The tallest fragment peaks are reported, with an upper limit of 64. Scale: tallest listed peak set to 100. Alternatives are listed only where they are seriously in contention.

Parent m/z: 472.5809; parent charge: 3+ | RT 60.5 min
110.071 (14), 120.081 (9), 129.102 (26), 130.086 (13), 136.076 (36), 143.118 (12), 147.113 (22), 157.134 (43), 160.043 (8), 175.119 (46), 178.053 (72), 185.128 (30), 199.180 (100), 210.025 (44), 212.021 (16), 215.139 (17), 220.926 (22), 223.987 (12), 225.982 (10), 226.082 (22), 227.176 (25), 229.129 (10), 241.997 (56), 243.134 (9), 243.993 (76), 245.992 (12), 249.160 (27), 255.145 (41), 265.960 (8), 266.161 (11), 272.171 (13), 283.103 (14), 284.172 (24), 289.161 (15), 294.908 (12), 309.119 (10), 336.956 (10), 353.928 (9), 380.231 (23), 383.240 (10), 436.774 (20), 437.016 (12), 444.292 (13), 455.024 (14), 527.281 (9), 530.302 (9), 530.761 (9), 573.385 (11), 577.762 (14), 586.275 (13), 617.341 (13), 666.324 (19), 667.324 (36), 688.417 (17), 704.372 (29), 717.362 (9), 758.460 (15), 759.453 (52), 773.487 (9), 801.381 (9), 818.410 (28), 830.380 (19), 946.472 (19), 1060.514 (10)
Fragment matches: 110.071 immonium H | 120.081 immonium F | 129.102 y1-H2O | 130.086 y1-NH3 | 147.113 y1 | 199.180 a2 | 227.176 b2 | 266.161 y2-H2O | 284.172 y2 | 383.240 y3 | 527.281 b5 | 530.302 y4 | 530.761 y10 2+ | 586.275 y11-H2O 2+ | 617.341 y5 | 704.372 y6 | 801.381 y7-NH3 | 818.410 y7 | 946.472 y9 | 1060.514 y10
Ranked matches:
1) LLENGANSSFVHK [0.99]
Formula: C62H98N18O20
Monoisotopic mass: 1414.7205 Da
Intensity explained: 29%
Bonds covered: 11 of 12
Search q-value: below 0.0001
Organism: Pseudomonas aeruginosa

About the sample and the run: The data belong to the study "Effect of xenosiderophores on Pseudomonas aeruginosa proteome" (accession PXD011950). The sample analysed here came from Pseudomonas aeruginosa PAO1. Sample details: strain: PAO1; material: cell lysate; medium: iron-starvation medium. The sample was digested using trypsin. Note that the instrument was Q Exactive.